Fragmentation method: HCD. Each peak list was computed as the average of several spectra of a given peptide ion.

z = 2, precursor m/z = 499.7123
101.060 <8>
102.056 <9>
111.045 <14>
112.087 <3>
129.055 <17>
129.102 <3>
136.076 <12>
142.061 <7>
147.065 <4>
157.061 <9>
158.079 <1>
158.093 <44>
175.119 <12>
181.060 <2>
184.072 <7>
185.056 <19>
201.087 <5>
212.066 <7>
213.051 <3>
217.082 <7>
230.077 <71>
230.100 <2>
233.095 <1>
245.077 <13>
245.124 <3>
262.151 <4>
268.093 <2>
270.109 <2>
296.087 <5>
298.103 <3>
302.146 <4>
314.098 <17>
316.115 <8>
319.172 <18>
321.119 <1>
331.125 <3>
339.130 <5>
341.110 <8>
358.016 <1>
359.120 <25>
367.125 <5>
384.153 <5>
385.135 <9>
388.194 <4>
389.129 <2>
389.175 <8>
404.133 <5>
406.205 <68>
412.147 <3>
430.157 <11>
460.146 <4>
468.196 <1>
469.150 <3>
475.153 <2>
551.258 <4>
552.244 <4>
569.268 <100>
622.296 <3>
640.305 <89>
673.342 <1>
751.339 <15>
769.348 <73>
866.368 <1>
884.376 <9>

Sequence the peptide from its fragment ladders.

The precursor ion (m/z 499.7123, charge 2+) has a neutral mass of 997.410 Da.

The y ions, taken from the C-terminus, build up from water plus a proton (19.018):
y1 175.119: +156.101 = R
y2 262.151: +87.032 = S
y3 319.172: +57.021 = G
y4 406.205: +87.033 = S
y5 569.268: +163.063 = Y
y6 640.305: +71.037 = A
y7 769.348: +129.043 = E
y8 884.376: +115.028 = D
Subtracting the last y ion from MH+: 114.04 = tentatively N, or G + G

b series from the N-terminal end, starting value H+ (1.007):
b2 230.077: +229.070 = possibly D + N
b3 359.120: +129.043 = E
b4 430.157: +71.037 = A

Partial sequence: [gap 114.04]DEAYSGSR.

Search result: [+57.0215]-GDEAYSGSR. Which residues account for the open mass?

[+57.0215]-G accounts for the 114.04 gap (calc. 114.043).
The whole peptide comes to 997.410 Da, against 997.410 measured.

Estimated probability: 0.98
Marked peaks: y5 569.268; y6 640.305; y7 769.348; b2 230.077; y4 406.205; y1-NH3 158.093; b3 359.120; y3 319.172; y7-H2O 751.339; internal DE 245.077; y1 175.119; imm(Y) 136.076; b4 430.157; y8 884.376; imm(E) 102.056; y4-NH3 389.175; internal DEA 316.115; b3-H2O 341.110; b2-H2O 212.066; internal DE-CO 217.082; internal EA 201.087; y5-NH3 552.244; y3-NH3 302.146; y2 262.151; y4-H2O 388.194; y5-H2O 551.258; imm(R-NH3) 112.087; y2-NH3 245.124; a3 331.125; internal DEA-H2O 298.103; b4-H2O 412.147; y6-H2O 622.296; y8-H2O 866.368